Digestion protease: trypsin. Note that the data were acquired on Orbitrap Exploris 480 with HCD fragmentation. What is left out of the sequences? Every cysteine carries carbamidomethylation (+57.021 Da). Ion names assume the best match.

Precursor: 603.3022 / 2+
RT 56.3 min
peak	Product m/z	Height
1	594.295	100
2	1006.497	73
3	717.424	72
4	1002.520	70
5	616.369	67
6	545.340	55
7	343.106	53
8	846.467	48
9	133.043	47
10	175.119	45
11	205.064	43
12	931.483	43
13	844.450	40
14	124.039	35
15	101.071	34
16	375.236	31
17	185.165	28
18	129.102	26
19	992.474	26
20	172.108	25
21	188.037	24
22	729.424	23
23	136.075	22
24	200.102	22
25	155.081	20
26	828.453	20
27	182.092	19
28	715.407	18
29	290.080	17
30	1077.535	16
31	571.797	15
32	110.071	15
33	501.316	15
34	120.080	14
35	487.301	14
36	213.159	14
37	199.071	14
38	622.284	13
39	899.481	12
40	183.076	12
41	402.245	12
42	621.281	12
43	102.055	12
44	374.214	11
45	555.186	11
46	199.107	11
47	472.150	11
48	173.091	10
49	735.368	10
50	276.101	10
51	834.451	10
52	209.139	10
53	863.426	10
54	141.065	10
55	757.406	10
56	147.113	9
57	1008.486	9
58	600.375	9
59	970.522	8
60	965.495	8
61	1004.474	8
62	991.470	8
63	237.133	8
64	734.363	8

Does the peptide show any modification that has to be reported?
None to report.

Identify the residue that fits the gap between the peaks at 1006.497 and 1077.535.
The gap equals 71.038 and corresponds to alanine (A), which has a residue mass of 71.037.

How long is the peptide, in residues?
Residue count: 11.

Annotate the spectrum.
ion	m/z
y1	175.119
y3	375.236
y5	545.340
y7	717.424
y8	846.467
y9	1006.497
y10	1077.535
b2	200.102
y8-H2O	828.453
b2-H2O	182.092
b2-NH3	183.076
b3-NH3	343.106
b4-NH3	472.150
a1	101.071
a2	172.108
precursor-H2O^2+	594.295
TA-H2O internal	155.081
TA internal	173.091
CE internal	290.080
imm E	102.055
imm C(cam)	133.043

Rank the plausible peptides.
- QACETAGISLR (confident)
Likely co-fragmented peptide: GM(ox)ASDIEIQAR, 2+, precursor 603.79. Ions: b2 205.064, b3 276.101, y3 374.214, y4 487.301, y6 729.424, y7 844.450, y8 931.483, y9 1002.520